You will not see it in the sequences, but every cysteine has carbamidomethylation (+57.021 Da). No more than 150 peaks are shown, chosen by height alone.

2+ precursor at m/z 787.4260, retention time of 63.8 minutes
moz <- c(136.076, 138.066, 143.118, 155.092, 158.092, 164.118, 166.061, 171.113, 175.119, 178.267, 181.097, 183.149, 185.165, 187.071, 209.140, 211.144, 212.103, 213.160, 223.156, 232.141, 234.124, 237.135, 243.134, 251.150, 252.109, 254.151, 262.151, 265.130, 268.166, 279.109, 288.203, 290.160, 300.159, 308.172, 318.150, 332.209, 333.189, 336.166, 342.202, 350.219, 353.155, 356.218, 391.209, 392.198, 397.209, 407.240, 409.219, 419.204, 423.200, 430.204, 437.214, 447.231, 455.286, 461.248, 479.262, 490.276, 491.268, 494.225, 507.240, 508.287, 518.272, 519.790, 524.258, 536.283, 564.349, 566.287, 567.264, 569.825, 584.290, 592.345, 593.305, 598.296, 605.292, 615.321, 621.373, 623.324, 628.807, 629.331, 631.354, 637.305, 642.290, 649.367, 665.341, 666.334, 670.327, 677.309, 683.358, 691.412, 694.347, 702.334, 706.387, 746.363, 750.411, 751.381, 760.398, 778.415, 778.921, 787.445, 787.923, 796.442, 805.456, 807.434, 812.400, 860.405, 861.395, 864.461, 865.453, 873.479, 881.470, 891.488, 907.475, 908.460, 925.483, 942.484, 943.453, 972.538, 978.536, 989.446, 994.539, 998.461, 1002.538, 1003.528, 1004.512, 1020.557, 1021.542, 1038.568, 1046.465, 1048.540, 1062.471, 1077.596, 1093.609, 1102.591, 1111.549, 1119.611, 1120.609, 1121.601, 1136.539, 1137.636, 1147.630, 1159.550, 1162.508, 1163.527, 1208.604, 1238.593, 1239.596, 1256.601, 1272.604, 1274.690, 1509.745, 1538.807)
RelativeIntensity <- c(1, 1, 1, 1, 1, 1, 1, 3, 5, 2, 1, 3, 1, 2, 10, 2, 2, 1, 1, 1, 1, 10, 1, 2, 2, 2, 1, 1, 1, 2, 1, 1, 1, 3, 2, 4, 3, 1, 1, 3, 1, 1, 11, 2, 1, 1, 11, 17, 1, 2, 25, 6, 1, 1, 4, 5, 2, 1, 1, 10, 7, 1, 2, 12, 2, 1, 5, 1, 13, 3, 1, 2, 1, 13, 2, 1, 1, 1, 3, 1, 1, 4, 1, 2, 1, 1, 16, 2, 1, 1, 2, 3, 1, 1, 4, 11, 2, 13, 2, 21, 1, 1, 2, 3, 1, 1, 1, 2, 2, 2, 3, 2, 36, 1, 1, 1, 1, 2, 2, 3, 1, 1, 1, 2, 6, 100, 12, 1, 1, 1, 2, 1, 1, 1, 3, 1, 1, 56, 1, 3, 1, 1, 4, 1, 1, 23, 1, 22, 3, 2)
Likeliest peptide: EGIHVLEIVHNTGR
ID confidence: 0.99
Calculated monoisotopic mass: 1572.8372 Da
Source protein: Arginase (g.10894, A0A1B6F130)
Location: 140-153
Annotated peaks:
y9: 1038.568
y10: 1137.636
y8: 925.483
b4: 437.214
y11: 1274.690
y7: 796.442
b4-H2O: 419.204
y6: 683.358
y5: 584.290
b5: 536.283
b7: 778.415
a4: 409.219
internal HV-CO: 209.140
a5: 508.287
internal HV: 237.135
b5-H2O: 518.272
y4: 447.231
y9-NH3: 1021.542
y1: 175.119
y5-NH3: 567.264
b7-H2O: 760.398
b6: 649.367
internal HVLE: 479.262
b6-H2O: 631.354
internal GI: 171.113
internal IHV: 350.219
y8-H2O: 907.475
y3: 333.189
y10-NH3: 1120.609
internal GIH: 308.172
internal HN: 252.109
y4-NH3: 430.204
y9-H2O: 1020.557
internal IH: 251.150
b2: 187.071
b8: 891.488
y8-NH3: 908.460
b8-H2O: 873.479
y6-NH3: 666.334
a6: 621.373
internal IH-CO: 223.156
y2: 232.141
internal GI-CO: 143.118
internal VLE: 342.202
internal LE: 243.134
a7: 750.411
internal GIHV: 407.240
internal LEI: 356.218
internal VL: 213.160
internal VLEI: 455.286
internal VL-CO: 185.165
y1-NH3: 158.092
internal HNT: 353.155
y9²⁺: 519.790
y6-H2O: 665.341
b3: 300.159

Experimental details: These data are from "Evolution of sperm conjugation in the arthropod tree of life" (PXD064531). Conditions of this sample: organism: Cuerna striata; material: spermatostyles (pooled from several males); extract: SDS-PAGE gel slice, in-gel tryptic digest; fraction: gel slice 3. Peptides were generated by digestion with trypsin. Measured on Orbitrap Fusion Lumos.